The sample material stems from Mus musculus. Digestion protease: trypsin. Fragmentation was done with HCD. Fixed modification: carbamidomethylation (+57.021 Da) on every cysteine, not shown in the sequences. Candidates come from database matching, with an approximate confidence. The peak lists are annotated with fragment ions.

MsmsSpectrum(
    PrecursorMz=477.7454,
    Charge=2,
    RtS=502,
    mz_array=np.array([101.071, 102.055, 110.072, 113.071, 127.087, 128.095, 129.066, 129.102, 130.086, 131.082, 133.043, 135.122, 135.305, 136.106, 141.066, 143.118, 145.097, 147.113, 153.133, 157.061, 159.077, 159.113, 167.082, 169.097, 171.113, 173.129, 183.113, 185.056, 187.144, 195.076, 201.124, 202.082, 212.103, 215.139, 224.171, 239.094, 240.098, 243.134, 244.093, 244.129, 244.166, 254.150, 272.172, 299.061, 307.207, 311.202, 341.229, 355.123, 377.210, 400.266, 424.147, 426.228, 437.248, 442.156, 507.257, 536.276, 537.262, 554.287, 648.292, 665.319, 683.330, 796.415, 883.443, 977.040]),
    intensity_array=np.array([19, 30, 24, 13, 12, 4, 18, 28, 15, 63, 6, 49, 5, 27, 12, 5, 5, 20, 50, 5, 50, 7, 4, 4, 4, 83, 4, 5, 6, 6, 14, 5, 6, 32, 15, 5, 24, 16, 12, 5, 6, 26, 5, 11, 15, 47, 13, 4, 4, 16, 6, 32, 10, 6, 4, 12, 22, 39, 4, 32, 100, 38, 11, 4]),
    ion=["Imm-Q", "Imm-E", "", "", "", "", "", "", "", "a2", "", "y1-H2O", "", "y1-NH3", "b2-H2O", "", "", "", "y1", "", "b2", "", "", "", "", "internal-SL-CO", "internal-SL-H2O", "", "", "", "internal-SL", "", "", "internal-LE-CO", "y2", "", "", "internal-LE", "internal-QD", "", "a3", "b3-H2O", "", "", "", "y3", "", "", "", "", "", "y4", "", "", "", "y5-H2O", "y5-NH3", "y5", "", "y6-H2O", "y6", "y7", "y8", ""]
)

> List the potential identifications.
ASLEQDSAK(+6.02), very high, 99%

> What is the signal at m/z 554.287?
The peak at m/z 554.287 belongs to y5, i.e. the last 5 residues (QDSAK), charge 1+.